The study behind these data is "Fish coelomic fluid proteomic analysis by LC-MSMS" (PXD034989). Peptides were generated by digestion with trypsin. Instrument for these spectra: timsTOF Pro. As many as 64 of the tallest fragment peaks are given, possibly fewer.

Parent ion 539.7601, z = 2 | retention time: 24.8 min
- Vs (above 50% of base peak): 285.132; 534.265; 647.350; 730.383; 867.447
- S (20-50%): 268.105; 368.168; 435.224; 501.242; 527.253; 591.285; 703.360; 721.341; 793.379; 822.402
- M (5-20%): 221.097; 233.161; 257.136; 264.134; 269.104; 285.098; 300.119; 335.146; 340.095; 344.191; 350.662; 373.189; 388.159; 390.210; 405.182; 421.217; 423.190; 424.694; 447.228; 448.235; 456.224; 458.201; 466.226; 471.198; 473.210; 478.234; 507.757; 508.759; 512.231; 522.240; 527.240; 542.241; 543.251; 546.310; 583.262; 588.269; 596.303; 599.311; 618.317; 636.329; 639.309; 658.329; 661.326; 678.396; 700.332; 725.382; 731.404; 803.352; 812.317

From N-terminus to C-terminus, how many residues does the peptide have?
Peptide length = 9 residues.

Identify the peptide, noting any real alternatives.
1. FHM[Oxidation]LSGWGK (confident)

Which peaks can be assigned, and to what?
{"a2": 257.136, "b2": 285.132, "b3-CH4SO": 368.168, "y3-NH3": 373.189, "int. SGWG": 388.159, "y3": 390.210, "y4": 447.228, "y8++": 466.226, "parent-CH4SO++": 507.757, "b4-H2O": 527.240, "y5": 534.265, "y6": 647.350, "y7-CH4SO": 730.383, "y8-CH4SO": 867.447}